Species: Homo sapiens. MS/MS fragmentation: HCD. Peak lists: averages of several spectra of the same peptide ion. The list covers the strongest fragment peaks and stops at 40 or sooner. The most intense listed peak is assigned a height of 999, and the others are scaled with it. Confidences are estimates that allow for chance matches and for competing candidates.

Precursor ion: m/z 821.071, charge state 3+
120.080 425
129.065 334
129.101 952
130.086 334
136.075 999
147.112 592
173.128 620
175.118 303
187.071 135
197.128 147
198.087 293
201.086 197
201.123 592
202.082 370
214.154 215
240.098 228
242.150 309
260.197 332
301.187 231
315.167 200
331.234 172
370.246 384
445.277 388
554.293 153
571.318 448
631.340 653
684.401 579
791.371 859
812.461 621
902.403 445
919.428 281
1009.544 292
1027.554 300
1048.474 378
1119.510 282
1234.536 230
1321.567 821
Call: KQISNLQQSISDAEQC[Carbamidomethyl]GENALK (firm, 99%)
Calculated monoisotopic mass: 2460.1915 Da | Share of listed intensity explained: 83% | Stretches of unproven order: K1-I3, S4-N5, Q8-S9, G17-E18
Explained peaks:
ion	m/z
y_1	147.112
y_2	260.197
y_3	331.234
y_4	445.277
y_6	631.340
y_7	791.371
y_8	919.428
y_9	1048.474
y_10	1119.510
y_11	1234.536
y_12	1321.567
b_3	370.246
b_5	571.318
b_6	684.401
b_7	812.461
b_9	1027.554
y_1-H2O	129.101
y_1-NH3	130.086
y_8-NH3	902.403
b_2-H2O(2+)	120.080
b_5-NH3	554.293
b_9-H2O	1009.544
int. IS-CO	173.128
int. DA	187.071
int. AE	201.086
int. IS	201.123
int. SN	202.082
int. QI-CO	214.154
int. QI	242.150
int. ISN	315.167